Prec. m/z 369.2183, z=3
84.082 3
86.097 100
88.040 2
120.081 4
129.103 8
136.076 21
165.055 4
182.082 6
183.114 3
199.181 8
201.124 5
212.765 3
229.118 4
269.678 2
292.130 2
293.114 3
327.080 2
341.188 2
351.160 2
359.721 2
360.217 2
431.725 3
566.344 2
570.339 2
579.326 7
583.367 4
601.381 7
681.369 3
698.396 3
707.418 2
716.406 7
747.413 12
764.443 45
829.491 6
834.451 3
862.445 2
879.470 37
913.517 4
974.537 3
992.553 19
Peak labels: K-NH3 immonium 84.08; L/I immonium 86.10; D immonium 88.04; Y immonium 136.08; y1 182.08; a2 199.18; int LD-CO 201.12; int LD 229.12; y2-H2O 292.13; y2-NH3 293.11; y7-NH3²⁺ 431.73; y4 579.33; y5 707.42; y6-NH3 747.41; y6 764.44; y7-NH3 862.45; y7 879.47; y8-H2O 974.54; y8 992.55
Rank 1: ILDGKRIQY
Estimated confidence: 99%
PTMs: none | Formula: C50H84N14O14 | Theoretical neutral mass: 1104.6291 Da | Precursor mass error: +3.5 ppm | Share of listed intensity explained: 79% | Bonds covered: 6 of 8 | Protein: SH3 domain-binding glutamic acid-rich-like protein 3 (SH3BGRL3, Q9H299) | Organism: Homo sapiens | Precursor neutral mass: 1104.633 Da | Residues the ladder does not order: R6-Q8

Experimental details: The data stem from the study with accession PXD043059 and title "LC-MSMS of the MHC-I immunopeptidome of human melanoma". Source organism: Homo sapiens. Sample conditions: extract: MHC class I immunoprecipitated peptides. The samples were not digested with a protease. Instrument | orbitrap.